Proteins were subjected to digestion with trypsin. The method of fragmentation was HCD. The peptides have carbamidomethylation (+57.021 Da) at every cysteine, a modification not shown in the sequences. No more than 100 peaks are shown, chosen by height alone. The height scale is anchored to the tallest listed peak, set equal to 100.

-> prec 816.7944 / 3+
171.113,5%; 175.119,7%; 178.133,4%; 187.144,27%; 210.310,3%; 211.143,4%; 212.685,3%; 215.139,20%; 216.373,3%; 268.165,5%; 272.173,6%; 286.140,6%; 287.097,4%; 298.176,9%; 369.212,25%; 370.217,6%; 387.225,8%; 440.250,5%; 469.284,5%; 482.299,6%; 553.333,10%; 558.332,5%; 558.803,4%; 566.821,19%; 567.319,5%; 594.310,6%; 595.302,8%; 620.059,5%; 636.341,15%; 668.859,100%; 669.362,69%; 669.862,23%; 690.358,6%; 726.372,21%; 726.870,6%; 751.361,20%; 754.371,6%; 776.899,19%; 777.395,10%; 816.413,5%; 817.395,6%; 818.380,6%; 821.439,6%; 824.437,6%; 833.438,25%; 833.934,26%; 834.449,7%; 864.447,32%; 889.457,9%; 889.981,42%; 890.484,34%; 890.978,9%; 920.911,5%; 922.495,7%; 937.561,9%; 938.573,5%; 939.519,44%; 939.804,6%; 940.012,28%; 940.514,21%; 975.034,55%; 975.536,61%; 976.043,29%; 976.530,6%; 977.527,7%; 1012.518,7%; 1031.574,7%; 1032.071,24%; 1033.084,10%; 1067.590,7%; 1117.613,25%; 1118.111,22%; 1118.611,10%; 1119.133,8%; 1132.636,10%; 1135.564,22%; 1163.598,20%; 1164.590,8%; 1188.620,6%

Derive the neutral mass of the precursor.
The calculation (m/z − 1.00728) × 3 returns 2447.361 Da.

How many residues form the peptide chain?
22 residues long.

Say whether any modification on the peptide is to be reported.
Yes. Modification list: deamidation on N11.

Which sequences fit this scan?
#1 TLTAIAVILTN[+0.9840]FHDGRPLPIER | almost certain

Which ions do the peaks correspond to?
171.113 -> AV internal, 175.119 -> y1, 187.144 -> a2, 211.143 -> PL internal, 215.139 -> b2, 298.176 -> b3-H2O, 369.212 -> b4-H2O, 370.217 -> b4-H2O isotope, 387.225 -> b4, 469.284 -> y8 2+, 482.299 -> b5-H2O, 553.333 -> b6-H2O, 668.859 -> y11 2+, 669.362 -> y11 2+ isotope, 669.862 -> y11 2+ 2nd isotope, 726.372 -> y12 2+, 726.870 -> y12 2+ isotope, 776.899 -> y13 2+, 777.395 -> y13 2+ isotope, 824.437 -> y14-H2O 2+, 833.438 -> y14 2+, 833.934 -> y14 2+ isotope, 889.981 -> y15 2+, 890.484 -> y15 2+ isotope, 937.561 -> y8, 938.573 -> y8 isotope, 939.519 -> y16 2+, 940.012 -> y16 2+ isotope, 940.514 -> y16 2+ 2nd isotope, 975.034 -> y17 2+, 975.536 -> y17 2+ isotope, 976.043 -> y17 2+ 2nd isotope, 1031.574 -> y18 2+, 1117.613 -> y20 2+, 1118.111 -> y20 2+ isotope, 1118.611 -> y20 2+ 2nd isotope

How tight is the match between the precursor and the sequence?
A theoretical m/z of 816.7918 puts the error at +3.2 ppm.

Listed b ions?
b2 and b4.

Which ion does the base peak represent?
m/z 668.859 is assigned as y11 2+, that is, the last 11 residues (FHDGRPLPIER), charge 2+.

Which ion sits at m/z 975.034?
At m/z 975.034: y17 2+, corresponding to the last 17 residues (AVILTNFHDGRPLPIER), charge 2+.